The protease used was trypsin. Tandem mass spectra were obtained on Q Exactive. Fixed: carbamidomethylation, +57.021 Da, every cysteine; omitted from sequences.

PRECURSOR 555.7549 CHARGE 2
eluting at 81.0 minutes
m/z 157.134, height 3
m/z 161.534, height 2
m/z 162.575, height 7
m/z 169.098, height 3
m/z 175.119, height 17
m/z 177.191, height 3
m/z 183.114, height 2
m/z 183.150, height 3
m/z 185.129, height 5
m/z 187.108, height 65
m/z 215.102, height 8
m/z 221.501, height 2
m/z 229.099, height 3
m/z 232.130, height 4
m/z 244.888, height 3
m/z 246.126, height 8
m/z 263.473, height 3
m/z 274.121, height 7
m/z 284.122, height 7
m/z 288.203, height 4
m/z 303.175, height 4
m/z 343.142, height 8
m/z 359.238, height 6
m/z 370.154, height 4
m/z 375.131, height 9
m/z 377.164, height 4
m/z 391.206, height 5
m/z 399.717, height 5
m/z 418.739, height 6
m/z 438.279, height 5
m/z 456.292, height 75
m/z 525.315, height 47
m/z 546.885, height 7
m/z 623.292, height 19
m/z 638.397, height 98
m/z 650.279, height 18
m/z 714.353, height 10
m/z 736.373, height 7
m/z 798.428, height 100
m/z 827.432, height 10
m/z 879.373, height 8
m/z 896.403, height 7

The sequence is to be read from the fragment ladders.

The neutral mass is 1109.495 Da for the 2+ precursor at m/z 555.7549.

y ladder as read from the C-terminus, with water plus a proton (19.018) as the base:
y1 175.119: +156.101 = R
y2 288.203: +113.084 = L/I
y3 359.238: +71.035 = A
y4 456.292: +97.054 = P
y5 623.292: +167.000 = S(+79.97)
y6 736.373: +113.081 = L/I
y7 896.403: +160.030 = C(+57.02)
The gap from the last y ion to the whole peptide (MH+) is 214.10, which corresponds to a gap (could be D + V, in either order)

For the b series, read from the N-terminus and start from a proton (1.007):
b2 215.102: +214.095 = a gap (could be D + V, in either order)
b3 375.131: +160.029 = C(+57.02)

Together the steps give [214.095 Da]CLS[Phospho]PALR, with each open stretch written as its mass. L stands for leucine or isoleucine, which have the same mass.

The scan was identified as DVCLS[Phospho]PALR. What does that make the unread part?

214.095 Da is DV, whose residues add up to 214.095.
Calculated mass 1109.494 Da; observed 1109.495 Da.

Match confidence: 0.99
Fragment assignments: int AL-CO = 157.134, int PA = 169.098, y1 = 175.119, int AL = 185.129, a2 = 187.108, b2 = 215.102, int CL-CO = 246.126, int CL = 274.121, y2 = 288.203, y3 = 359.238, b3 = 375.131, y7-H3PO4 2+ = 399.717, y4-H2O = 438.279, y4 = 456.292, y5-H3PO4 = 525.315, y5 = 623.292, y6-H3PO4 = 638.397, y6 = 736.373, y7-H3PO4 = 798.428, y7-NH3 = 879.373, y7 = 896.403